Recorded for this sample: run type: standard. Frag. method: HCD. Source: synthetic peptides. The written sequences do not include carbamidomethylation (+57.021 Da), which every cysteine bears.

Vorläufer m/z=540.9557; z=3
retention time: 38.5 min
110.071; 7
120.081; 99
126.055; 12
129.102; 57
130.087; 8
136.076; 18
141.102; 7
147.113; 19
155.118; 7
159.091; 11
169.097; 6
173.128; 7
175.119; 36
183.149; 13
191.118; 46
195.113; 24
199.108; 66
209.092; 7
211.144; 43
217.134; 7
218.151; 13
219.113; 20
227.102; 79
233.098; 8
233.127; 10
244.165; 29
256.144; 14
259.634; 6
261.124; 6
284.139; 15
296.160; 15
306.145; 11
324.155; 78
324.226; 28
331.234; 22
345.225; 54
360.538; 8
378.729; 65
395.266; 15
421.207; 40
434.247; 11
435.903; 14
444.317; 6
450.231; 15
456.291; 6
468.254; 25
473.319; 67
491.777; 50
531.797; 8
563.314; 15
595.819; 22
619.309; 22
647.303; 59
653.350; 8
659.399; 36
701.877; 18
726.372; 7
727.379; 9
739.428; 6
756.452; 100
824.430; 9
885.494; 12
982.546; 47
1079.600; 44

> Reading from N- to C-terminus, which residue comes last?
Arginine, i.e. R.

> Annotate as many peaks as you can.
y1	175.119
y3	345.225
y4	473.319
y5	659.399
y6	756.452
y6^2	378.729
y7	885.494
y8	982.546
y8^2	491.777
y9	1079.600
y11^2	653.350
y11^3	435.903
y12^2	701.877
y12^3	468.254
b2	219.113
y4-NH3	456.291
y6-NH3	739.428
y7-H2O^2	434.247
y10-H2O^2	595.819
a2	191.118
internal AP-CO	141.102
internal AP	169.097
internal PP	195.113
internal PE-CO	199.108
internal PE-H2O	209.092
internal PE	227.102
internal PW-CO	256.144
internal PW	284.139
internal PPE-H2O	306.145
internal PPE	324.155
internal PPEP	421.207
internal PPEPPE	647.303
Imm-F	120.081
Imm-W	159.091

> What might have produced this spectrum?
FAPPEPPEPWKGIR (confident)